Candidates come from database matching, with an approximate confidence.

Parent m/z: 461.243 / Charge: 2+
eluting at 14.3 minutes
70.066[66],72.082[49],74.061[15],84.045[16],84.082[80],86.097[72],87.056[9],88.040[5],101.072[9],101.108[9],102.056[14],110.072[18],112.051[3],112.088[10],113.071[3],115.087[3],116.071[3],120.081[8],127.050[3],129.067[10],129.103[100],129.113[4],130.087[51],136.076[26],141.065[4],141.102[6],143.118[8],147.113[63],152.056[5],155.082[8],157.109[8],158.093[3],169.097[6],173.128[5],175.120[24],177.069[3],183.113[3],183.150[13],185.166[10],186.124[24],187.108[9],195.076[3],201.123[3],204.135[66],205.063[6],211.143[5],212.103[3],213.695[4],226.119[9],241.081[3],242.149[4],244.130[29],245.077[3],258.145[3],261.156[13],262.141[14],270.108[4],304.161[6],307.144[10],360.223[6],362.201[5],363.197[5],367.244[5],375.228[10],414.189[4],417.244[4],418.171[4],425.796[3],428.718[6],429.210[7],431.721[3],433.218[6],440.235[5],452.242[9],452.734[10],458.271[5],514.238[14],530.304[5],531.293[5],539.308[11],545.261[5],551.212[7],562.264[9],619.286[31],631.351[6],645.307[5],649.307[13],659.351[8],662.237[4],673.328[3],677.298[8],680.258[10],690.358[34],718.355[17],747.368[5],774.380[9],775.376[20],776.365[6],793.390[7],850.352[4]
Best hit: RFEEGVGK
Estimated probability: 95%
Modifications: none; Elemental formula: C40H64N12O13; Theoretical neutral mass: 920.4716 Da; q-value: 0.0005; Observed mass: 920.471 Da; Order not shown by the fragments: R1-E3
Peak annotations: 129.103 is y1-H2O | 84.082 is K-NH3 immonium | 204.135 is y2 | 147.113 is y1 | 130.087 is y1-NH3 | 72.082 is V immonium | 690.358 is a6 | 619.286 is b5 | 186.124 is y2-H2O | 775.376 is b7 | 718.355 is b6 | 84.045 is E-H2O immonium | 102.056 is E immonium | 112.088 is R-NH3 immonium | 452.734 is precursor-NH3++ | 101.108 is K immonium | 562.264 is b4 | 187.108 is y2-NH3 | 452.242 is precursor-H2O++ | 120.081 is F immonium | 360.223 is y4 | 433.218 is b3 | 747.368 is y7-H2O | 129.113 is a1

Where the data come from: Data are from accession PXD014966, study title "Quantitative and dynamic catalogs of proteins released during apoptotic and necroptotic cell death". The specimen is from Homo sapiens. Sample details: treatment: vehicle (DMSO); time: 7 h; method: label-free. The proteins underwent trypsin digestion. Fragmentation used: HCD.